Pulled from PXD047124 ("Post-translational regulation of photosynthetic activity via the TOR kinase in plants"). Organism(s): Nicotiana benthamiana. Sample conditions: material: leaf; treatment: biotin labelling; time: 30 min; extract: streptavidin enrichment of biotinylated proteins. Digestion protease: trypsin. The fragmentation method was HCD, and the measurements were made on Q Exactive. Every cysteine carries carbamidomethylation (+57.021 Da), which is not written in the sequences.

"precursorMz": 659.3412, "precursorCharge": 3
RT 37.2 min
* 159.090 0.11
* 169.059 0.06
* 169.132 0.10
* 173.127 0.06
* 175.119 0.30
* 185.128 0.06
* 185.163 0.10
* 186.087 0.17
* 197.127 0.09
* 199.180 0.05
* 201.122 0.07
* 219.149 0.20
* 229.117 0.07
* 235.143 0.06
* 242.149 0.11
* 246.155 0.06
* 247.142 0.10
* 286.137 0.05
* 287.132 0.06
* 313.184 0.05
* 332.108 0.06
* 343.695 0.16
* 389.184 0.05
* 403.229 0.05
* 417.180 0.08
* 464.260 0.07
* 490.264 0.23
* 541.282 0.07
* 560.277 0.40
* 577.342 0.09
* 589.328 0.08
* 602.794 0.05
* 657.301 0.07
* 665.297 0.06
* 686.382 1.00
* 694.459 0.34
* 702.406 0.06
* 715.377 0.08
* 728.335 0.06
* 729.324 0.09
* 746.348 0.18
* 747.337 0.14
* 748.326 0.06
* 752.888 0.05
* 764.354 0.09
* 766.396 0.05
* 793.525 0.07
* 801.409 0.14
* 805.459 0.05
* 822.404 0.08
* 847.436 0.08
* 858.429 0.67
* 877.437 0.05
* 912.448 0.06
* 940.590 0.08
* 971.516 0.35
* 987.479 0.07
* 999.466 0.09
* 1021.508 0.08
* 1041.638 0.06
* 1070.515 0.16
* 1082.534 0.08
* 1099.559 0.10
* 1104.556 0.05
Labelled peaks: 175.119 y1 | 403.229 y3 | 490.264 y4 | 589.328 y5 | 686.382 y6 | 343.695 y6²⁺ | 801.409 y7 | 858.429 y8 | 971.516 y9 | 1099.559 y10 | 186.087 b2 | 287.132 b3 | 764.354 b8 | 877.437 b9 | 1082.534 y10-NH3 | 541.282 y10-H2O²⁺ | 169.059 b2-NH3 | 746.348 b8-H2O | 747.337 b8-NH3 | 987.479 b10-H2O | 169.132 internal PV-CO | 173.127 internal SI-CO | 185.128 internal AI | 197.127 internal PV | 201.122 internal SI | 229.117 internal ID | 242.149 internal IQ | 286.137 internal IGD | 313.184 internal AIQ
Assignment: ANTTFASAIQIGDPVSIDR
Confidence: 99%
Modifications: none; Formula: C85H138N24O30; Calculated monoisotopic mass: 1975.0011 Da; Precursor error: +0.4 ppm; Matched intensity: 59%; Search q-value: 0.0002